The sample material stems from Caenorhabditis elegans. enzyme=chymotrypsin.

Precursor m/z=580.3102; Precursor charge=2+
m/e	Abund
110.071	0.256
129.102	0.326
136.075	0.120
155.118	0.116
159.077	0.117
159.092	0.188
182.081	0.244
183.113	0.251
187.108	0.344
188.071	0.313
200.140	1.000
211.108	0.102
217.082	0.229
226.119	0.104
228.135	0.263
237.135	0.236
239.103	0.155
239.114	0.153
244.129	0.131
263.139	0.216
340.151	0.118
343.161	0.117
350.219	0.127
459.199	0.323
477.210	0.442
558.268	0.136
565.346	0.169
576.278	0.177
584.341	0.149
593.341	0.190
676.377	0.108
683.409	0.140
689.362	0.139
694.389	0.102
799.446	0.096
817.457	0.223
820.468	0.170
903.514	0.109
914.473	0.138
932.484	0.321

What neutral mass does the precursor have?
The m/z less the proton mass (1.00728), all multiplied by 2, is 1158.606 Da.

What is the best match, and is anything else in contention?
1) NLDKIVHTGY [high, 99%]

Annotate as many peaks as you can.
182.081 y1, 239.103 y2, 340.151 y3, 477.210 y4, 576.278 y5, 689.362 y6, 817.457 y7, 932.484 y8, 228.135 b2, 343.161 b3, 584.341 b5, 683.409 b6, 820.468 b7, 459.199 y4-H2O, 558.268 y5-H2O, 799.446 y7-H2O, 914.473 y8-H2O, 211.108 b2-NH3, 200.140 a2, 159.077 int. TG, 237.135 int. VH, 239.114 int. HT, 244.129 int. DK, 350.219 int. IVH, 110.071 immonium H, 136.075 immonium Y